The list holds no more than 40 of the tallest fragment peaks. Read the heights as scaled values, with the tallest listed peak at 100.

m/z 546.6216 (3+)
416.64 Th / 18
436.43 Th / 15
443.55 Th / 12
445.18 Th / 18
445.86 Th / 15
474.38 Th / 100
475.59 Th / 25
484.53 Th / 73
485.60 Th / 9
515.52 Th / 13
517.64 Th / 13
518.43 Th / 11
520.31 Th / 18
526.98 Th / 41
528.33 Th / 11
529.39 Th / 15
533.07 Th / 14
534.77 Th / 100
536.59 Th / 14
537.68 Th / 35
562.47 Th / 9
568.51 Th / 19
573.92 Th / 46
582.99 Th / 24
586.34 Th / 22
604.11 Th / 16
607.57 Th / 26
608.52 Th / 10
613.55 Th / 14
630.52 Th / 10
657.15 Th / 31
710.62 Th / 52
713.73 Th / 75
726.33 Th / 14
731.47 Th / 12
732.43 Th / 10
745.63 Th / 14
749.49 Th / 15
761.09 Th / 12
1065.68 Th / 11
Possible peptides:
1) VTVNTAYGSN[+0.9840]GVSVLR (very strong)
Mods: deamidation on N10
Molecular formula: C70H116N20O25
Calculated monoisotopic mass: 1636.8420 Da
Mass error: +0.6 ppm
Matched intensity: 33%
Backbone bonds with an ion: 7 of 15
Protein: Neuroplastin (Nptn, P97300)
Species: Mus musculus
Precursor neutral mass: 1636.843 Da
Residues whose order the peaks leave open: V1-T5, G8-S9, S13-R16
Annotated peaks:
416.64 Th / 18 [unassigned]
436.43 Th / 15 [unassigned]
443.55 Th / 12 [unassigned]
445.18 Th / 18 [y9++]
445.86 Th / 15 [unassigned]
474.38 Th / 100 [y4]
475.59 Th / 25 [unassigned]
484.53 Th / 73 [unassigned]
485.60 Th / 9 [unassigned]
515.52 Th / 13 [b5]
517.64 Th / 13 [unassigned]
518.43 Th / 11 [unassigned]
520.31 Th / 18 [unassigned]
526.98 Th / 41 [y10++]
528.33 Th / 11 [unassigned]
529.39 Th / 15 [unassigned]
533.07 Th / 14 [unassigned]
534.77 Th / 100 [unassigned]
536.59 Th / 14 [unassigned]
537.68 Th / 35 [unassigned]
562.47 Th / 9 [y11++]
568.51 Th / 19 [unassigned]
573.92 Th / 46 [b12-H2O++]
582.99 Th / 24 [b12++]
586.34 Th / 22 [b6]
604.11 Th / 16 [unassigned]
607.57 Th / 26 [unassigned]
608.52 Th / 10 [unassigned]
613.55 Th / 14 [unassigned]
630.52 Th / 10 [y6]
657.15 Th / 31 [unassigned]
710.62 Th / 52 [unassigned]
713.73 Th / 75 [unassigned]
726.33 Th / 14 [unassigned]
731.47 Th / 12 [b7-H2O]
732.43 Th / 10 [unassigned]
745.63 Th / 14 [y7]
749.49 Th / 15 [b7]
761.09 Th / 12 [unassigned]
1065.68 Th / 11 [b11]

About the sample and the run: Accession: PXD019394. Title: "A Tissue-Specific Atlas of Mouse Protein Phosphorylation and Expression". The origin of the sample is Mus musculus. The sample: run type: fraction series; material: brain; extract: whole proteome, in-gel tryptic digest; fraction: 7. The sample was digested using trypsin. Fragmentation by CID; spectra measured on LTQ Orbitrap. Low-resolution MS/MS; allow 0.5 m/z on fragment masses.